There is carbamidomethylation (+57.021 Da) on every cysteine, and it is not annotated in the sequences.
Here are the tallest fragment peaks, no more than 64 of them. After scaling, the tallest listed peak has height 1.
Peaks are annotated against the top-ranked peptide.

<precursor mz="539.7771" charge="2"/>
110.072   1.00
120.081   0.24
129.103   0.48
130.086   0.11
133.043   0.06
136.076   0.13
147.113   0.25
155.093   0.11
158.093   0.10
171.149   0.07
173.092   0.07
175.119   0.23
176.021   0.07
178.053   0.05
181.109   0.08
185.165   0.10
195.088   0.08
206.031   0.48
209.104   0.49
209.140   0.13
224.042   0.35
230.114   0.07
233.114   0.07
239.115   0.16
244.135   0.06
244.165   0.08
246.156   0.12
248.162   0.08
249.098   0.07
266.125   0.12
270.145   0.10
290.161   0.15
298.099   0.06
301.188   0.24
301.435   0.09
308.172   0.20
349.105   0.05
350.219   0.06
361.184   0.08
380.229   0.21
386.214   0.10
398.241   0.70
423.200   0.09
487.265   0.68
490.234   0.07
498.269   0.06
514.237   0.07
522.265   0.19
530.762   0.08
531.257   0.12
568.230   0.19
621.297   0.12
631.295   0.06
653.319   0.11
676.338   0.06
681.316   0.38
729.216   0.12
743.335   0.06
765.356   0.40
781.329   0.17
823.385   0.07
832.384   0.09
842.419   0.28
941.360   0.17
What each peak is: imm H = 110.072; y1-H2O = 129.103; y1-NH3 = 130.086; imm C(cam) = 133.043; y1 = 147.113; b2-NH3 = 249.098; b2 = 266.125; y3 = 301.188; y4-H2O = 380.229; y4 = 398.241; b5 = 568.230; a6 = 653.319; b6 = 681.316
Candidate sequences:
#1 HQCAAIPPGK (prob. 99%)
PTMs: only the fixed ones | Chemical formula: C46H75N15O13S | Calculated mass: 1077.5389 Da | Precursor error: +0.6 ppm | Explained intensity: 35% | Cleavages seen: 5 of 9 | Observed mass: 1077.540 Da | Order taken from the database: H1-Q2, C3-A5, P8-G9

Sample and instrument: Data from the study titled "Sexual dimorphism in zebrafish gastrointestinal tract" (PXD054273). This one is from Danio rerio. The sample: material: gastrointestinal tract. Protease for the digest: trypsin. Instrument used: Q Exactive HF. Fragmentation used: HCD.